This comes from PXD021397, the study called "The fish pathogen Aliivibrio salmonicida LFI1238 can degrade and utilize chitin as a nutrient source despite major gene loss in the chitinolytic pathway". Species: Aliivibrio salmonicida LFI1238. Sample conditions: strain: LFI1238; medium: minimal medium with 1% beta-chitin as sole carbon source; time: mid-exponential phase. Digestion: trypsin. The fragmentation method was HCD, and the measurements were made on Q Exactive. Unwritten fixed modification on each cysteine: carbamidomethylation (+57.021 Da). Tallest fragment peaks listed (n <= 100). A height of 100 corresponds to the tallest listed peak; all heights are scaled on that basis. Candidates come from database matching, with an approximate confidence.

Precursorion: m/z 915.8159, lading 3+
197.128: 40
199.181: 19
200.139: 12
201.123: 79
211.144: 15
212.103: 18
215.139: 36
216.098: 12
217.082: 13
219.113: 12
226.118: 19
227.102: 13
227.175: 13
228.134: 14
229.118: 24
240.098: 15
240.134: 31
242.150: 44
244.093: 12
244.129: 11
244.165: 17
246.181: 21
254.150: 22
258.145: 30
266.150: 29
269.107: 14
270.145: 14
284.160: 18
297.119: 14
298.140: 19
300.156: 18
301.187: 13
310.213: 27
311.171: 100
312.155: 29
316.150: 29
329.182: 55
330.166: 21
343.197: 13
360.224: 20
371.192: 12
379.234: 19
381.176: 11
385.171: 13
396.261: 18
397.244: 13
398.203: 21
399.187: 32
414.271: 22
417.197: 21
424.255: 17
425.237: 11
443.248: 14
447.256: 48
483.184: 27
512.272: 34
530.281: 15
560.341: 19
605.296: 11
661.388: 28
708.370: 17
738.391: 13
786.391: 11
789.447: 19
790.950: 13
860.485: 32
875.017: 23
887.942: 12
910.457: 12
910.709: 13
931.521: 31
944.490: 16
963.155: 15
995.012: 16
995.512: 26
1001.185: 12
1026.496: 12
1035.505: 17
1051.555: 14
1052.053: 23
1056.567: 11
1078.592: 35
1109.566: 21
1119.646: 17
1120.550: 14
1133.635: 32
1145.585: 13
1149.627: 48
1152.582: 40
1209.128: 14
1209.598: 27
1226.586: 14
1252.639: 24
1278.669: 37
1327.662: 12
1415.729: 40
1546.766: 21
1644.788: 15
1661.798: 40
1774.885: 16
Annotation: 246.18 -> y2; 360.22 -> y3; 447.26 -> y4; 560.34 -> y5; 661.39 -> y6; 789.45 -> y7; 860.49 -> y8; 931.52 -> y9; 1078.59 -> y10; 1149.63 -> y11; 1278.67 -> y12; 1415.73 -> y13; 708.37 -> y13++; 1546.77 -> y14; 1661.80 -> y15; 1774.89 -> y16; 887.94 -> y16++; 944.49 -> y17++; 995.01 -> y18++; 1051.56 -> y19++; 1152.58 -> y21++; 1209.13 -> y22++; 1252.64 -> y23++; 242.15 -> b3; 329.18 -> b4; 343.20 -> y3-NH3; 311.17 -> b4-H2O; 424.26 -> b5-H2O; 301.19 -> a4; 240.13 -> int. GIS-H2O; 258.15 -> int. GIS; 298.14 -> int. LSD-H2O; 312.16 -> int. DLT-H2O; 316.15 -> int. LSD; 330.17 -> int. DLT; 417.20 -> int. SDLT; 443.25 -> int. DLTL; 995.51 -> y18++ M+1; 1052.05 -> y19++ M+1
First choice: AGISLSDLTLIDMHEAFAAQTLSNVK (good, 90%)
Modifications: none | Chemical formula: C120H197N31O40S | Calculated mass: 2744.4055 Da | Matched intensity: 49% | Bond coverage: 21 of 25 | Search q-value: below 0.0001